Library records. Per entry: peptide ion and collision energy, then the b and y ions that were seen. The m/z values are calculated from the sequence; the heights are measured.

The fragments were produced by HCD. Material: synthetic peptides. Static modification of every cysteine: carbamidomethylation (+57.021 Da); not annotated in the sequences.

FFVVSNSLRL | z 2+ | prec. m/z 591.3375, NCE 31
288.203	4 (y2)
295.144	100 (b2)
394.213	32 (b3)
394.735	1 (y7 2+)
401.287	2 (y3)
488.319	6 (y4)
602.362	16 (y5)
689.394	82 (y6)
788.462	94 (y7)
887.531	95 (y8)
1034.599	9 (y9)

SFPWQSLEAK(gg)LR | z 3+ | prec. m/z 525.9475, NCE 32
175.119	19 (y1)
235.108	42 (b2)
288.203	27 (y2)
301.193	9 (y4 2+)
529.801	5 (y8 2+)
530.341	34 (y3)
601.378	77 (y4)
622.841	11 (y9 2+)
671.367	100 (y10 2+)
730.421	94 (y5)
843.505	29 (y6)
930.537	97 (y7)
1058.595	83 (y8)
1244.675	13 (y9)

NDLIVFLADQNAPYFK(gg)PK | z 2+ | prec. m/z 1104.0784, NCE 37
147.113	3 (y1)
230.077	43 (b2)
244.166	14 (y2)
343.161	100 (b3)
456.245	22 (b4)
486.303	16 (y3)
555.314	6 (b5)
633.372	5 (y4)
702.382	2 (b6)
796.435	1 (y5)
893.488	18 (y6)
964.525	4 (y7)
1206.627	1 (y9)
1321.654	2 (y10)
1392.691	2 (y11)
1505.775	1 (y12)